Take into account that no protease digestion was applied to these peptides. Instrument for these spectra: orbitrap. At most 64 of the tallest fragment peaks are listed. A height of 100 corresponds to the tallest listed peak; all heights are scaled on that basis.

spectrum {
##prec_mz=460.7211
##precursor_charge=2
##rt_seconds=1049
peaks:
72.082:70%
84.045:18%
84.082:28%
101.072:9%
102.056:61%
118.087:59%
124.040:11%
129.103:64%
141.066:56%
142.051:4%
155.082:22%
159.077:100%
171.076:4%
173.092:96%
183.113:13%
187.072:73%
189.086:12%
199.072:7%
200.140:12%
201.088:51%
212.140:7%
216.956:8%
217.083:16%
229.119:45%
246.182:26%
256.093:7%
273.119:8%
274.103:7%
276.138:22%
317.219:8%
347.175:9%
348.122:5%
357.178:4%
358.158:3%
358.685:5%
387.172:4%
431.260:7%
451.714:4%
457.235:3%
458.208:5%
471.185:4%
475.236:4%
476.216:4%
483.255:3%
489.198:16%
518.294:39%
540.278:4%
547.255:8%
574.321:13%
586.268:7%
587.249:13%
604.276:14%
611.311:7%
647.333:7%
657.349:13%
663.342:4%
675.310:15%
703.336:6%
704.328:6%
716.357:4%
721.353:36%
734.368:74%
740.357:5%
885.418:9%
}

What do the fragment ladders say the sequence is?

With a charge of 2+, the precursor at m/z 460.7211 amounts to 919.428 Da as a neutral molecule.

Start at 19.018 (water plus a proton) and follow the y series from the C-terminus:
y1 118.087: +99.069 = V
y2 246.182: +128.095 = K
y3 317.219: +71.037 = A
y4 431.260: +114.041 = N
y5 518.294: +87.034 = S
y6 647.333: +129.039 = E
y7 734.368: +87.035 = S
From: last y ion; to: whole peptide (MH+); difference: 186.07 = tentatively W, or A + D, or E + G, order unknown

We read the b series from the N-terminus, starting from a proton (1.007):
b ion 187.072: +186.065 = tentatively W, or A + D, or E + G, order unknown
b ion 274.103: +87.031 = S

These steps get as far as [186.065]SESNAKV, leaving the gaps open.

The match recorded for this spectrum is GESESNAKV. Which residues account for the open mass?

186.065 Da is GE, whose residues add up to 186.064.
Peptide mass: 919.425 Da (calculated).

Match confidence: 99%
Fragment annotation: [(159.077, "a(2)"), (734.368, "y(7)"), (187.072, "b(2)"), (72.082, "Imm-V"), (102.056, "Imm-E"), (118.087, "y(1)"), (518.294, "y(5)"), (84.082, "Imm-K-NH3"), (246.182, "y(2)"), (84.045, "Imm-E-H2O"), (317.219, "y(3)"), (273.119, "SNA internal"), (274.103, "b(3)"), (256.093, "b(3)-H2O"), (431.260, "y(4)"), (647.333, "y(6)"), (358.685, "y(7)-H2O++"), (716.357, "y(7)-H2O"), (451.714, "precursor-H2O++")]